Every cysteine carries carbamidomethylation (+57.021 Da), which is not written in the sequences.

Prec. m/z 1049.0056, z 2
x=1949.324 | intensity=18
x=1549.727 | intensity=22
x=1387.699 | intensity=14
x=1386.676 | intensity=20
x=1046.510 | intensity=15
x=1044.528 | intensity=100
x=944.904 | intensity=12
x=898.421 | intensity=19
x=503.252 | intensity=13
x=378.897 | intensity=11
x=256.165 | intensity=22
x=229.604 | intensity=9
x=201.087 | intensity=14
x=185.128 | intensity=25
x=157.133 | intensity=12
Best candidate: IAAEYYDNLPHYNSWIK
ID confidence: 90%
Chemical formula: C99H137N23O28 | Mass error: -1.8 ppm | Share of listed intensity explained: 66% | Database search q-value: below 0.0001 | Source protein: Sphingolipid delta(4)-desaturase DES1 (DEGS1, O15121) | Position in protein: 279-295 | Protein's organism: Homo sapiens | Order taken from the database: I1-A2, E4-Y5, D7-L9, P10-K17
Fragment annotation: 157.133 is a2, 185.128 is b2, 201.087 is internal AE, 256.165 is b3, 1044.528 is y8, 1386.676 is y11, 1549.727 is y12

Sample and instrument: This one is from Homo sapiens. Sample conditions: material: retinal pigment epithelium, organelle-enriched fraction; clinical group: no AMD (Minnesota Grading System stage 1). Proteins were proteolysed with trypsin. Instrument | Orbitrap Fusion Lumos.